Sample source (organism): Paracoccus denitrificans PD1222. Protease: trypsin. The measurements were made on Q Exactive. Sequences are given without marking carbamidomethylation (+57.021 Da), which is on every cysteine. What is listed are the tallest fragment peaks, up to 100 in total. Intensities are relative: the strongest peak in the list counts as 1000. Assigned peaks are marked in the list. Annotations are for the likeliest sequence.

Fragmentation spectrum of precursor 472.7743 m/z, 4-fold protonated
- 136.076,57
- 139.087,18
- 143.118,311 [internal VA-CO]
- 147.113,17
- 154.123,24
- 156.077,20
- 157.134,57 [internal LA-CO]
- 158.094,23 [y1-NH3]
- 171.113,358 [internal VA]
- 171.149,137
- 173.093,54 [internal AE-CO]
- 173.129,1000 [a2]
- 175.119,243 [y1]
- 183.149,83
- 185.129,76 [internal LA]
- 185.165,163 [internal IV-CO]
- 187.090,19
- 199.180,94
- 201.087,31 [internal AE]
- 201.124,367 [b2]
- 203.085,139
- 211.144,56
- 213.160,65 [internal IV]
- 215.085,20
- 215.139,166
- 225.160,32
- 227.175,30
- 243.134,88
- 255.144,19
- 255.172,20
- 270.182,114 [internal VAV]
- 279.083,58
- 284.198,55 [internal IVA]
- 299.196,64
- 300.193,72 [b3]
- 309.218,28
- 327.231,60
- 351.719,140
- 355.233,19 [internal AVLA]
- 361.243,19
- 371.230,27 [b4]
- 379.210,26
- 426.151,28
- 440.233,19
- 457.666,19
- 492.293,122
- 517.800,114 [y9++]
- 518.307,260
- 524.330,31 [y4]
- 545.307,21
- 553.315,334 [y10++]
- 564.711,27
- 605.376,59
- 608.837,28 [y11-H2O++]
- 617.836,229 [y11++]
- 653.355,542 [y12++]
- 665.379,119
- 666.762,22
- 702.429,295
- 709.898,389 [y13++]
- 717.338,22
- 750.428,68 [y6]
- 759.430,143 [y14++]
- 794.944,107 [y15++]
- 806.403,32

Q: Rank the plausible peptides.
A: {"SIVAVLAEAGARPEHLVR": 0.99}

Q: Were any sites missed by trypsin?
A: There are none.